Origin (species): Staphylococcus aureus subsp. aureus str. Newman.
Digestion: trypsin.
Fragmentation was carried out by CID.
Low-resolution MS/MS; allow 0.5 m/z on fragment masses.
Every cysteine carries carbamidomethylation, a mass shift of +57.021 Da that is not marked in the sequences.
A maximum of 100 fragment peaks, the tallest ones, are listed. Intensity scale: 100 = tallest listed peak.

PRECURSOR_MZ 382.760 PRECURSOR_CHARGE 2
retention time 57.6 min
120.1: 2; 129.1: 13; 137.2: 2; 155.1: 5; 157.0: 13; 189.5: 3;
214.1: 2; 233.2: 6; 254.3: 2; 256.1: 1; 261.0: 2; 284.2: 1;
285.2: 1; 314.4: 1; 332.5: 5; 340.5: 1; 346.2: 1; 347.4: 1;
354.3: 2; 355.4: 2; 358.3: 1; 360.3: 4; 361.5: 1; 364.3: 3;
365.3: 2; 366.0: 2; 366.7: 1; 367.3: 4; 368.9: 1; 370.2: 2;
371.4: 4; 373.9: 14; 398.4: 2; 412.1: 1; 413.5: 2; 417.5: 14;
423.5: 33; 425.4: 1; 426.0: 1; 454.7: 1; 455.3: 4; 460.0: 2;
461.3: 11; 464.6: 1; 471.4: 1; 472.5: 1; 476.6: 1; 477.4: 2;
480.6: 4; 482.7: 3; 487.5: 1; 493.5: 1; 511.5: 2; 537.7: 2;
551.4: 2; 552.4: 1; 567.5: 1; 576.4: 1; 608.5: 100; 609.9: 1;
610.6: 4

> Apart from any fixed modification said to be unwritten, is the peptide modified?
Yes, the peptide is modified: a heavy SILAC label on K8.

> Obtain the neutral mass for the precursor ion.
(m/z − 1.00728) × 2 = 763.505 Da.

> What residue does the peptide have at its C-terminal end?
K (lysine).

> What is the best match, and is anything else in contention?
GVGALLVK(+8) (99%)

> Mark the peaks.
129.1 a2, 155.1 y1, 157.0 b2, 254.3 y2, 367.3 y3, 373.9 parent-H2O(2+), 480.6 y4, 551.4 y5, 552.4 y5 iso1, 608.5 y6, 610.6 b7